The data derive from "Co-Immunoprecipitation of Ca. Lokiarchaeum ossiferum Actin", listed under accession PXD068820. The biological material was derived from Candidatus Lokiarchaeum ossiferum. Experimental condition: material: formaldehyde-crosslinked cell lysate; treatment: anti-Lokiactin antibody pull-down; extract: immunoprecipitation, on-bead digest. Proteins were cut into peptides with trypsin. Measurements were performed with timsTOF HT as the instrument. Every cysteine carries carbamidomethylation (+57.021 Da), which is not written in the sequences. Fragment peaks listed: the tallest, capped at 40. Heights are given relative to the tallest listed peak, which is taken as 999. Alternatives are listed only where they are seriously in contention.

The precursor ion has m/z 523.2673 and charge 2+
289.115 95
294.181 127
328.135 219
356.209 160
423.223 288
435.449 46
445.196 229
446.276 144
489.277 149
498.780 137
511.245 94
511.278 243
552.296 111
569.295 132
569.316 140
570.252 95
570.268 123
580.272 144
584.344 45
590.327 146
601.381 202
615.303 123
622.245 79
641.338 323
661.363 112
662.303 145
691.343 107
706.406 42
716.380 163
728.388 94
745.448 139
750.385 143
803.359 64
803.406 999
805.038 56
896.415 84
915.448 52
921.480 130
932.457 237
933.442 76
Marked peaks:
y2	294.181
y4	569.316
y5	716.380
y6	803.406
y7	932.457
Proposed sequence: IESFQFFK
Certainty: 98%
Elemental formula: C52H72N10O13
Error: -7.6 ppm
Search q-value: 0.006
Source protein: Histidinol-phosphate aminotransferase (NEF87_004361, A0ABY6HZS0)
Organism: Candidatus Lokiarchaeum